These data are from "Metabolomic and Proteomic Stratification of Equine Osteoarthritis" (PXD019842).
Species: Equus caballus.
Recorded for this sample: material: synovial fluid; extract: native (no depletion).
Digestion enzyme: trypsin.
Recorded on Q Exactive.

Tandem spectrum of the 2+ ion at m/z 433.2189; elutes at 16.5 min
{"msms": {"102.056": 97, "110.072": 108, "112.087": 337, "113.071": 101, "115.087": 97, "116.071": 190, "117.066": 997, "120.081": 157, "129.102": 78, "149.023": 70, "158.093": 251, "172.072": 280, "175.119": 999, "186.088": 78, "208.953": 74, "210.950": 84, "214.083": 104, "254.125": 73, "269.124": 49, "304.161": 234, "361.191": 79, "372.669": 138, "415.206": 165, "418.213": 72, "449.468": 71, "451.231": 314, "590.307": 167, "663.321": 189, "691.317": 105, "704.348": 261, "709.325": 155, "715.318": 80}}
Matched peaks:
175.119	y1 +R
304.161	y2 +E
451.231	y3 +F
172.072	b2 +[Carbamidomethyl]-GG
415.206	b4 +SR
691.317	b6 +FE
158.093	y1-NH3
590.307	y4-NH3
663.321	a6
102.056	imm(E)
112.087	imm(R-NH3)
120.081	imm(F)
Shortlist:
  [Carbamidomethyl]-GGSRFER | low, 60%
Precursor neutral mass: 864.423 Da